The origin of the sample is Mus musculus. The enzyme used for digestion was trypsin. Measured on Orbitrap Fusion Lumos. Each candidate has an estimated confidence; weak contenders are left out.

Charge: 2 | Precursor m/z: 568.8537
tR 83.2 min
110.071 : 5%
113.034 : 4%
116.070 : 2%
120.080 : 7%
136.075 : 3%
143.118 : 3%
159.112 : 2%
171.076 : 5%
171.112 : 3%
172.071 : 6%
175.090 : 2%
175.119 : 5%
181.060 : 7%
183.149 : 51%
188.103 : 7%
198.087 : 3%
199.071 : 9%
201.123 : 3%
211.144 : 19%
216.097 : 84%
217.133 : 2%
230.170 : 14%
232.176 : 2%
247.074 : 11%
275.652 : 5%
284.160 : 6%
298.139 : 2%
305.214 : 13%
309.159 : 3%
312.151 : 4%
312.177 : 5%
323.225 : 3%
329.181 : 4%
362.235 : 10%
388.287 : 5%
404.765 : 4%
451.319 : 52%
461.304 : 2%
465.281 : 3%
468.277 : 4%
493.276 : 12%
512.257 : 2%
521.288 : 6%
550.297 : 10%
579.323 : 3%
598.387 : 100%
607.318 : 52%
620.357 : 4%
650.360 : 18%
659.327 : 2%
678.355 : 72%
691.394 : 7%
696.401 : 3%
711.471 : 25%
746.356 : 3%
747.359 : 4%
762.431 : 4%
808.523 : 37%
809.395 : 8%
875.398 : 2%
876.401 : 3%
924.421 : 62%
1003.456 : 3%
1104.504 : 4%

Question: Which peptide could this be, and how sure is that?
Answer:
1) TNLPIFK[+304.2071] (98%)

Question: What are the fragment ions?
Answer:
120.08 → immonium F
183.15 → int(LP-CO)
188.10 → a2
198.09 → b2-H2O
199.07 → b2-NH3
211.14 → int(LP)
216.10 → b2
305.21 → cleaved tag
312.15 → b3-NH3
329.18 → b3
404.77 → y4++
451.32 → y1
461.30 → y5++
598.39 → y2
711.47 → y3
808.52 → y4

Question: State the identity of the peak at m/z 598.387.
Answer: The annotation at m/z 598.387 is y2, which stands for the last 2 residues (FK), charge 1+.

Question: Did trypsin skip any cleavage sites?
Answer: None.

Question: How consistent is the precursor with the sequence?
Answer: That is an error of +0.2 ppm, since the calculated m/z is 568.8536.